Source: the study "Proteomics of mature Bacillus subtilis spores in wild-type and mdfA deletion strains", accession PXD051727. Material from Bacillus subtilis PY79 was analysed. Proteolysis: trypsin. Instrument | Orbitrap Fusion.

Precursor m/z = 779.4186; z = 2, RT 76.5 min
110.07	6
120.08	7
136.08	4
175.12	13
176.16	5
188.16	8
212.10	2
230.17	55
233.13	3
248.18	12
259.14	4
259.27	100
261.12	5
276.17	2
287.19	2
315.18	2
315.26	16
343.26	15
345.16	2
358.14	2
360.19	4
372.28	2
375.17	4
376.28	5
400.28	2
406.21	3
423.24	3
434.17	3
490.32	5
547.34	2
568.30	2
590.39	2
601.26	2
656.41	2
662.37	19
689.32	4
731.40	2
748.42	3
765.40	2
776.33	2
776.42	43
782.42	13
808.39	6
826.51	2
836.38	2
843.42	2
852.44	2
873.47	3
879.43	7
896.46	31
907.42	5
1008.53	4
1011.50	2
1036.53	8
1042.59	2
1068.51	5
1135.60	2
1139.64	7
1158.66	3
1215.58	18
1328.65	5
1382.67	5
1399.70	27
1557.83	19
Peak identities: 120.08 immonium F, 136.08 immonium Y, 175.12 y1, 212.10 NP internal, 230.17 whole tag, 233.13 PY-28 internal, 259.14 y2-17, 261.12 PY internal, 276.17 y2, 315.26 a1, 343.26 b1, 360.19 PYV internal, 375.17 NPY internal, 406.21 y3-17, 423.24 y3, 434.17 FGDN internal, 490.32 b2, 547.34 b3, 662.37 b4, 748.42 a5, 765.40 y6-17, 776.42 b5, 782.42 y6, 873.47 b6, 879.43 y7-17, 896.46 y7, 1008.53 a7, 1011.50 y8, 1036.53 b7, 1068.51 y9, 1135.60 b8, 1215.58 y10, 1557.83 precursor
Candidate: (+229.16)-IFGDNPYVFTR
How sure: very strong
Molecular formula: C71[13C]4H109N16[15N]O19; Calculated mass: 1556.8190 Da; Precursor mass error: +2.3 ppm; Explained intensity: 59%; Cleavages seen: 10 of 10; Measured neutral mass: 1556.823 Da; Order not shown by the fragments: none